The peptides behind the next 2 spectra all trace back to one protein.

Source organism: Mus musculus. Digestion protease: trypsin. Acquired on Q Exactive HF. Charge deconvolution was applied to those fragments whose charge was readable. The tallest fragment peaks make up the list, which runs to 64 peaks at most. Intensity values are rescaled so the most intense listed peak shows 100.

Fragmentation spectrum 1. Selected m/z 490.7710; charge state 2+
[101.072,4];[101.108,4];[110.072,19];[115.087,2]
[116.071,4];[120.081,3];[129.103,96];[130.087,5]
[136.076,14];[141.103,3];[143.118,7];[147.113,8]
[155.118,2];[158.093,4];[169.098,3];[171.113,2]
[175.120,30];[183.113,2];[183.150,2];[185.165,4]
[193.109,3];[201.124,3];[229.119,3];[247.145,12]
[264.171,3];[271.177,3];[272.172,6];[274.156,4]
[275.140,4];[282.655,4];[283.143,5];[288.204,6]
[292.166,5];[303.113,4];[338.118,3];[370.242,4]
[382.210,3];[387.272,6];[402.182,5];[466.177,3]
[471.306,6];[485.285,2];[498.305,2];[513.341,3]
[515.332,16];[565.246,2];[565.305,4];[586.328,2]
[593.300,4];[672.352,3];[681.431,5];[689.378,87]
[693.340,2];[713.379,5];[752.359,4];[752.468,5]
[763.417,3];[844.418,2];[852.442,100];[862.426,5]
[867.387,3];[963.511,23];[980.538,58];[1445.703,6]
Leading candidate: KYC(pam)QVIR
Probability correct: 0.90
Annotation: y6 852.442 | y5 689.378 | prec 980.538 | y1 175.120 | y4 515.332 | imm Y 136.076 | y3 387.272 | y2 288.204 | C(pam)QV internal 402.182 | b2 292.166 | b2-H2O 274.156 | C(pam)Q internal 303.113 | y1-NH3 158.093 | a1 101.108 | y3-NH3 370.242 | imm Q 101.072 | b2-NH3 275.140 | y2-NH3 271.177 | YC(pam)Q internal 466.177 | y5-NH3 672.352 | YC(pam) internal 338.118 | a2 264.171 | y4-NH3 498.305 | YC(pam)QV internal 565.246 | b5 693.340

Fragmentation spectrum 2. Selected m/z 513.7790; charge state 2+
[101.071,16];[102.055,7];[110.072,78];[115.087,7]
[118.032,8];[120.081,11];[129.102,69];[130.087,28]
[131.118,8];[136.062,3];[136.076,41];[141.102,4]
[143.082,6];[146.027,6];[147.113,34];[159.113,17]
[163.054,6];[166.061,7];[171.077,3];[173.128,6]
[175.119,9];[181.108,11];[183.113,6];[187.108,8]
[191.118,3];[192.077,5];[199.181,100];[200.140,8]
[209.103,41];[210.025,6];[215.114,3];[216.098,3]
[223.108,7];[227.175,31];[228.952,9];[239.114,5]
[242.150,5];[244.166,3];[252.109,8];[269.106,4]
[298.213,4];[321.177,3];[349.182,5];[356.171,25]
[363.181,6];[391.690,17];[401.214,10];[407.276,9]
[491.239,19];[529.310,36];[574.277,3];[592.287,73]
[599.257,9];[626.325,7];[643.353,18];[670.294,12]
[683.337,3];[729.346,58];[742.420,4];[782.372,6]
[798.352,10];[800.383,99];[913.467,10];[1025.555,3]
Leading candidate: IIAHTQM(cam)R
Probability correct: 0.90
Annotation: a2 199.181 | y6 800.383 | imm H 110.072 | y4 592.287 | y5 729.346 | AH internal 209.103 | b2 227.175 | y5-H2O^2 356.171 | y3 491.239 | y6-H2O^2 391.690 | imm Q 101.071 | AH-CO internal 181.108 | y7 913.467 | y1 175.119 | y6-H2O 782.372 | y2 363.181 | HT internal 239.114 | b3 298.213 | y4-H2O 574.277

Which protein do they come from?
Large ribosomal subunit protein uL3 (Rpl3, P27659).

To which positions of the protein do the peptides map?
KYCQVIR (155-161), IIAHTQMR (162-169).

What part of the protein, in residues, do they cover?
A total of 15 of 403 residues (4%).